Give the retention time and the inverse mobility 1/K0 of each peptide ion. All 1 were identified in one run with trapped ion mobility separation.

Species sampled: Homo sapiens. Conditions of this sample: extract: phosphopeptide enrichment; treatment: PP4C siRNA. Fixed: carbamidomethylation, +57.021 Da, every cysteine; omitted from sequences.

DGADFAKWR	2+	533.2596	22.3	0.857